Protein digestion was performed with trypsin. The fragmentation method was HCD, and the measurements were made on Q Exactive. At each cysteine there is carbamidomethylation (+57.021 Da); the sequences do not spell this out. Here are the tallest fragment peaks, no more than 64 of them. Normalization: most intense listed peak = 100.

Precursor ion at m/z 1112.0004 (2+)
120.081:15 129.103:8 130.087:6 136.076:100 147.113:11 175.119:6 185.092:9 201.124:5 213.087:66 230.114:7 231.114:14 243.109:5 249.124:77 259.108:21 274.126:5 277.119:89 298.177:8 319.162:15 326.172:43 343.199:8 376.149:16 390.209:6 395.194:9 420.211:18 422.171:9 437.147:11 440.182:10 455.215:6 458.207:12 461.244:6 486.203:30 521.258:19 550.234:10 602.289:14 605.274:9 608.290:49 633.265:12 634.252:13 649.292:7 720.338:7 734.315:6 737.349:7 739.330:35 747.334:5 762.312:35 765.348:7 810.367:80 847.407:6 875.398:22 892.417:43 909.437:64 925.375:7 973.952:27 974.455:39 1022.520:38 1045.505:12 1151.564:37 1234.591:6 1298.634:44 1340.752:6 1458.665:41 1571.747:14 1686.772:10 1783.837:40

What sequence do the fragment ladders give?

Charge 2+ and m/z 1112.0004 put the neutral mass of the precursor at 2221.986 Da.

y series, read from the C-terminus, starting from water plus a proton (19.018):
y1 147.113: +128.095 = K
y3 319.162: +172.049 = a gap that may be D + G (this step gives no order)
y4 420.211: +101.049 = T
y5 521.258: +101.047 = T
y6 608.290: +87.032 = S
y7 739.330: +131.040 = M
y8 810.367: +71.037 = A
y9 909.437: +99.070 = V
y10 1022.520: +113.083 = L/I
y11 1151.564: +129.044 = E
y12 1298.634: +147.070 = F
y13 1458.665: +160.031 = C(+57.02)
y14 1571.747: +113.082 = L/I
y15 1686.772: +115.025 = D
y16 1783.837: +97.065 = P
The whole peptide (MH+) lies 439.16 above the last y ion, matching a gap that this step does not resolve

Reading from the N-terminal end, the b series starts at a proton (1.007):
b2 277.119: +276.112 = a gap that may be E + F (this step gives no order)
b3 440.182: +163.063 = Y
b? 765.348: +325.166 = a gap that this step does not resolve
b? 925.375: +160.027 = C(+57.02)

Result: {276.112}YPDLCFELVAMSTT{172.049}K, incomplete where a mass is shown. L stands for leucine or isoleucine, which have the same mass.

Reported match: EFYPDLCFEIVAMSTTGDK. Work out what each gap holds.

276.112: EF, 276.111 by calculation
172.049: GD, 172.048 by calculation
The whole peptide comes to 2221.991 Da, against 2221.986 measured.

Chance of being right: 0.99
Ions assigned: imm. F at 120.081, y1-H2O at 129.103, y1-NH3 at 130.087, imm. Y at 136.076, y1 at 147.113, internal PD-CO at 185.092, internal PD at 213.087, a2 at 249.124, b2-H2O at 259.108, b2 at 277.119, y3 at 319.162, internal PDL at 326.172, internal YPD at 376.149, y4 at 420.211, b3-H2O at 422.171, internal CFE at 437.147, b3 at 440.182, internal PDLC at 486.203, y5 at 521.258, internal LCFE at 550.234, y6 at 608.290, b5-H2O at 634.252, a6 at 737.349, y7 at 739.330, b6-H2O at 747.334, internal PDLCFE at 762.312, b6 at 765.348, y8 at 810.367, y16++ at 892.417, y9 at 909.437, b7 at 925.375, y17++ at 973.952, y17++ isotope at 974.455, y10 at 1022.520, y11 at 1151.564, y12 at 1298.634, y13 at 1458.665, y14 at 1571.747, y15 at 1686.772, y16 at 1783.837